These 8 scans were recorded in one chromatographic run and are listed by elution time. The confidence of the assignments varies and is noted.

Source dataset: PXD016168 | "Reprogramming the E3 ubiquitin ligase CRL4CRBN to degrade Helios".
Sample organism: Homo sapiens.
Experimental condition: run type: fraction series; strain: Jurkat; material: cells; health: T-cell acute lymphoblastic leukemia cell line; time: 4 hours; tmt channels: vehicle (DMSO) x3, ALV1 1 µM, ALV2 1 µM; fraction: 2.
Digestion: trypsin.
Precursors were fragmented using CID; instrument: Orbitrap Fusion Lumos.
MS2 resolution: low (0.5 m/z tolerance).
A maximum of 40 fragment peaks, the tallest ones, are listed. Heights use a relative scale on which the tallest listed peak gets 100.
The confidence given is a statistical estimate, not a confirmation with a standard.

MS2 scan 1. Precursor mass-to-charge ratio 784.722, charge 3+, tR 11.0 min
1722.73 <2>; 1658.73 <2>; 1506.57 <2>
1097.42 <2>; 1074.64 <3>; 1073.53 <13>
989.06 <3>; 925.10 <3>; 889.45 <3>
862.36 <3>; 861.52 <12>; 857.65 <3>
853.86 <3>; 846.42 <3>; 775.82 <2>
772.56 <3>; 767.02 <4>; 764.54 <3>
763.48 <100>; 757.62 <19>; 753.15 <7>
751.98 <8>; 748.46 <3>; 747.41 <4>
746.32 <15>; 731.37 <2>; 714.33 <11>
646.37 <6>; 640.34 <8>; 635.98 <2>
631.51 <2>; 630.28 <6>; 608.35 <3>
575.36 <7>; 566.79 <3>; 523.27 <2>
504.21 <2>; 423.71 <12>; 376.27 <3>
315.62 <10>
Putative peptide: [+229.1629]-ERN[+0.9840]TDQASM[+15.9949]PDNTAAQK[+229.1629]
Est. probability: 90%
Molecular formula: C89[13C]8H160N26[15N]2O37S
Fragment ions: 746.32 = b11++; 1073.53 = y8; 861.52 = y6; 423.71 = b5++; 714.33 = b4-NH3; 315.62 = b3++; 640.34 = b9++; 575.36 = y3; 630.28 = b3; 646.37 = y4; 853.86 = b13++; 566.79 = b8++; 925.10 = b15++; 889.45 = b14++; 376.27 = y1; 846.42 = b5; 1074.64 = y8 13C; 862.36 = y6 13C; 504.21 = y2; 523.27 = b7++; 731.37 = b4; 1722.73 = y14

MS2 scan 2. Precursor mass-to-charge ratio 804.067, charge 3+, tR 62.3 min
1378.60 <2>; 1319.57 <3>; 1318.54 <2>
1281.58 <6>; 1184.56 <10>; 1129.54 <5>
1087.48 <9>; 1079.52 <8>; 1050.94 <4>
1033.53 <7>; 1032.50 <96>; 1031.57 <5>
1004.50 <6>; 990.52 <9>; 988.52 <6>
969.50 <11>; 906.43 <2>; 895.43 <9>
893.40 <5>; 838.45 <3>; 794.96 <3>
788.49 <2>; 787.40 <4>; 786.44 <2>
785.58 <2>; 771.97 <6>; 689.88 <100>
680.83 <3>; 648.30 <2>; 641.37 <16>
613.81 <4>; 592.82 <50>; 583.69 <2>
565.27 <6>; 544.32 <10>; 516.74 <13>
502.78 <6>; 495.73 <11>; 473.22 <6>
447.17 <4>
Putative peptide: [+229.1629]-YGPQYGHPPPPPPPPEYGPH
Est. probability: 99%
Molecular formula: C113[13C]4H157N26[15N]O29; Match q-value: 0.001; Taxon: Homo sapiens
Fragment ions: 689.88 = y13++; 1032.50 = b7; 592.82 = y11++; 641.37 = y12++; 516.74 = b7++; 969.50 = b16++; 495.73 = y9++; 1184.56 = y11; 544.32 = y10++; 990.52 = y9; 895.43 = b6; 1087.48 = y10; 1079.52 = b18++; 1033.53 = b7 13C; 1281.58 = y12; 565.27 = b8++; 473.22 = y4; 1004.50 = a7; 1129.54 = b8; 893.40 = y8; 613.81 = b9++; 1050.94 = b17++; 447.17 = y8++; 680.83 = y13-H2O++; 838.45 = b5; 1378.60 = y13

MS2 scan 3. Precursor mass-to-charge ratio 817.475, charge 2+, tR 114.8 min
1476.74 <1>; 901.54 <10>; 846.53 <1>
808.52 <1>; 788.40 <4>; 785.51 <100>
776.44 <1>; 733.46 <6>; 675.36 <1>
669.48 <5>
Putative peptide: [+229.1629]-PSC[+57.0215]TIIPLM[+15.9949]K[+229.1629]
Est. probability: 90%
Molecular formula: C67[13C]8H130N14[15N]2O19S2; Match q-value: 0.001; Taxon: Homo sapiens
Fragment ions: 901.54 = b6; 733.46 = y4; 788.40 = b5; 846.53 = y5; 675.36 = b4

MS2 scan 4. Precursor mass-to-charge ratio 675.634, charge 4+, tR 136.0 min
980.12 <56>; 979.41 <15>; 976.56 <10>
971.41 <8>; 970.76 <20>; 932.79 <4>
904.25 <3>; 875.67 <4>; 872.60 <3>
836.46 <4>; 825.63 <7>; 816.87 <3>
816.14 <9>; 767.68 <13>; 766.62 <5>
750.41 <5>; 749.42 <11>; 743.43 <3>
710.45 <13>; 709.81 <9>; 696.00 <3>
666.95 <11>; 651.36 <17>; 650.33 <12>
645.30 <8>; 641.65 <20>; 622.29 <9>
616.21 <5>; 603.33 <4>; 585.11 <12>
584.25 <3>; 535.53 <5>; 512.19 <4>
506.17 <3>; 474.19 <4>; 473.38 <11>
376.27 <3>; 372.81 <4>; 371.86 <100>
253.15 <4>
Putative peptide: [+229.1629]-GYSLVSGGTDN[+0.9840]HLVLVDLRPK[+229.1629]
Est. probability: 80%
Other candidates: another sequence or form [20%]
Fragment ions: 371.86 = y4++; 970.76 = b17-H2O++; 641.65 = y9++ or b11++; 651.36 = y16+++; 979.41 = b17++; 767.68 = y11++; 585.11 = y8++; 650.33 = b4; 473.38 = y2; 749.42 = b5; 816.14 = b14++ or y12-H2O++; 622.29 = y15+++ or a4; 709.81 = b12++ or y10++; 766.62 = b13++; 750.41 = b5 13C; 535.53 = y7++; 474.19 = y2 13C; 875.67 = y13++; 836.46 = b6; 932.79 = y15++; 376.27 = y1; 904.25 = y14++; 872.60 = b15++

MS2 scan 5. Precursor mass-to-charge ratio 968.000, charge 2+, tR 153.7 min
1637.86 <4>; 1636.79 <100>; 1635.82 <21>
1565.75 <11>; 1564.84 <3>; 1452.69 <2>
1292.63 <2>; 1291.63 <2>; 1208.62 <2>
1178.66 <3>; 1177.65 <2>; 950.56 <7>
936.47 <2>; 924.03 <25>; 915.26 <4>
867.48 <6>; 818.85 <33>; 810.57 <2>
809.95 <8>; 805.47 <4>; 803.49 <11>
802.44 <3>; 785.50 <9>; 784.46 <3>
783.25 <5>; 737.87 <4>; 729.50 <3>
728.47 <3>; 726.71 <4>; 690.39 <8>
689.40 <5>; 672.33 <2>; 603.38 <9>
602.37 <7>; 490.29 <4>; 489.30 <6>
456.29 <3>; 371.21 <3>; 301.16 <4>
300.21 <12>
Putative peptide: [+229.1629]-IISNASC[+57.0215]TTNC[+57.0215]LAPLA
Est. probability: 90%
Molecular formula: C78[13C]4H140N21[15N]O27S2; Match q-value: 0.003; Taxon: Homo sapiens
Fragment ions: 1635.82 = b13; 300.21 = y3; 728.47 = b5; 371.21 = y4; 1564.84 = b12; 456.29 = b2; 1177.65 = b9; 1291.63 = b10

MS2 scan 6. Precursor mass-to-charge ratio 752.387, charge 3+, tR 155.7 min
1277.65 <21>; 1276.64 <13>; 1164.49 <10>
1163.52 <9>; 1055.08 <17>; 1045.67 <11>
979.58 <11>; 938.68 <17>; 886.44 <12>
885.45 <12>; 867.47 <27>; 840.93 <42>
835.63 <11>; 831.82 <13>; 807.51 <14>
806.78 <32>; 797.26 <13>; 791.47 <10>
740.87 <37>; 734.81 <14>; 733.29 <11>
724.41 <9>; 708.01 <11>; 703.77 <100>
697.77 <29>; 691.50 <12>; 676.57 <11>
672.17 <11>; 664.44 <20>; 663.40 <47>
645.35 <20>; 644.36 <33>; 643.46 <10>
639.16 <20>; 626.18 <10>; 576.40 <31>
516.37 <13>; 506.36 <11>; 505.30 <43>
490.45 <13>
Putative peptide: MEAQALLQDYISTQSAK[+229.1629]E
Est. probability: 90%
Molecular formula: C94[13C]4H160N23[15N]O34S; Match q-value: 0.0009; Taxon: Homo sapiens
Fragment ions: 663.40 = y4; 505.30 = y2; 740.87 = y11-H2O++; 644.36 = b6; 806.78 = y12++; 576.40 = y3; 639.16 = b11++; 664.44 = y4 13C; 1276.64 = b11; 490.45 = y7++; 885.45 = b8; 979.58 = y7; 1045.67 = b17-H2O++; 506.36 = y2 13C; 791.47 = y5; 1163.52 = b10

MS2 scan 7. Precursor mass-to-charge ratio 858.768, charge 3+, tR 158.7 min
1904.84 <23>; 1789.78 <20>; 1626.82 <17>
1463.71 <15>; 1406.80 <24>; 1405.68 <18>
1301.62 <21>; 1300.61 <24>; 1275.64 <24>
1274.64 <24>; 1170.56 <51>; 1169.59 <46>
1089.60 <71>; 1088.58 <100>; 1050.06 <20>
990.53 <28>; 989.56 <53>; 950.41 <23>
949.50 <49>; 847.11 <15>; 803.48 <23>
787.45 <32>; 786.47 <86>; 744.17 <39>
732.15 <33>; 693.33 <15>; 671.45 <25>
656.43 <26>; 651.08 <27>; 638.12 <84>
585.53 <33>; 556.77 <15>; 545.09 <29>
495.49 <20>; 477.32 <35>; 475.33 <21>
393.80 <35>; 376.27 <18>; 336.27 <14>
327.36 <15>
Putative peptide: [+229.1629]-LGAGQFGEVWMGYYN[+0.9840]GHTK[+229.1629]
Est. probability: 98%
Molecular formula: C113[13C]8H174N26[15N]2O32S; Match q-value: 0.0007; Taxon: Homo sapiens
Fragment ions: 1088.58 = b9; 786.47 = y5; 638.12 = b10++; 1089.60 = b9 13C; 989.56 = b8; 949.50 = y6; 1169.59 = y8; 744.17 = y10++; 393.80 = y5++; 477.32 = y2; 732.15 = b12++; 787.45 = y5 13C; 545.09 = b9++; 990.53 = b8 13C; 651.08 = y9++; 656.43 = b5; 671.45 = y4; 1274.64 = b10; 1275.64 = b10 13C; 1300.61 = y9; 803.48 = b6; 950.41 = y6 13C; 475.33 = y6++; 1301.62 = y9 13C; 495.49 = b8++; 376.27 = y1; 1405.68 = b11; 556.77 = y7++; 336.27 = y4++

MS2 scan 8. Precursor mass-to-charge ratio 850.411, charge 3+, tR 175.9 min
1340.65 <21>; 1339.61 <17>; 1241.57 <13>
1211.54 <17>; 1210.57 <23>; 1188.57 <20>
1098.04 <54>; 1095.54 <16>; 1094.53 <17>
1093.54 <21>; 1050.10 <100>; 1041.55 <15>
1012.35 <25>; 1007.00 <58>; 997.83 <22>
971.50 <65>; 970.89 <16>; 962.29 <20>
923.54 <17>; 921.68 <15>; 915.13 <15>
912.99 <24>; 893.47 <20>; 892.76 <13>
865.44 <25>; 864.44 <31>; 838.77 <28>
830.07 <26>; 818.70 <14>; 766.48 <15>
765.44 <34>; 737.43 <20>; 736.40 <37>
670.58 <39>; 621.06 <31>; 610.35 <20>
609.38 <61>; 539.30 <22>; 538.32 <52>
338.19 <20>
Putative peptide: [+229.1629]-DFMIQGGDFVN[+0.9840]GDGTGVASIYR
Est. probability: 80%
Other candidates: [+229.1629]-DFMIQ[+0.9840]GGDFVNGDGTGVASIYR [5%]; another sequence or form [15%]
The fragments leave the site open.
Taxon: Homo sapiens
Fragment ions for the first candidate: 1050.10 = b19++; 609.38 = y5; 538.32 = y4; 670.58 = b10++; 736.40 = b4; 765.44 = y7; 864.44 = b5; 1210.57 = y12; 539.30 = y4 13C; 1093.54 = b8; 610.35 = y5 13C; 737.43 = b4 13C; 338.19 = y2; 1339.61 = b10; 1094.53 = b8 13C; 1211.54 = y12 13C; 923.54 = y9; 970.89 = b17++; 921.68 = b16++; 766.48 = y7 13C; 892.76 = b15++